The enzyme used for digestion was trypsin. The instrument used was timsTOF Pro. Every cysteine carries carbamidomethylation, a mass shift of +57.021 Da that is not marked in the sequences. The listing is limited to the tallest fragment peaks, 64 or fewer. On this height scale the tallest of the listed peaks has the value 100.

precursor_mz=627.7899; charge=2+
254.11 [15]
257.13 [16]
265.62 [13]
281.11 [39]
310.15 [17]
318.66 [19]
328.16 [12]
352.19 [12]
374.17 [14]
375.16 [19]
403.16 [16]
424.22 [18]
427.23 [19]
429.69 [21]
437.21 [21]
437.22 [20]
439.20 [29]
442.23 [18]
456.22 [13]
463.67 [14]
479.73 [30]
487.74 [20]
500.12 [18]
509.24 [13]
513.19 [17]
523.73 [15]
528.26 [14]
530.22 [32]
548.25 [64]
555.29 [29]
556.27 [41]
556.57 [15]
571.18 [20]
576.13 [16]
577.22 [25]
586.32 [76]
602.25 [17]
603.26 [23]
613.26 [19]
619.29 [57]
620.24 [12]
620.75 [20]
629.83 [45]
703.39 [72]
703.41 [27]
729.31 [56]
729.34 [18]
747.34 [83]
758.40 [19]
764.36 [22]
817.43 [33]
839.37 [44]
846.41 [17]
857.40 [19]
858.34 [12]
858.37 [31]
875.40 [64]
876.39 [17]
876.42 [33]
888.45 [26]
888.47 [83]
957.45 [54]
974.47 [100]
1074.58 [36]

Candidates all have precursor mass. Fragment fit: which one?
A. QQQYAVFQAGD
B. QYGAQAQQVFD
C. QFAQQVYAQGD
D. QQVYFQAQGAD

B: QYGAQAQQVFD. How many b and y ions match? 3 for A, 6 for B, 0 for C and 1 for D.

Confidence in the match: 99%
Annotation:
974.47: b9
747.34: b7
548.25: b5
875.40: b8
619.29: b6
957.45: b9-NH3
281.11: y2
858.37: b8-NH3
427.23: int AQQV
857.40: b8-H2O
729.34: b7-H2O
602.25: b6-NH3
257.13: int GAQ
403.16: b4-NH3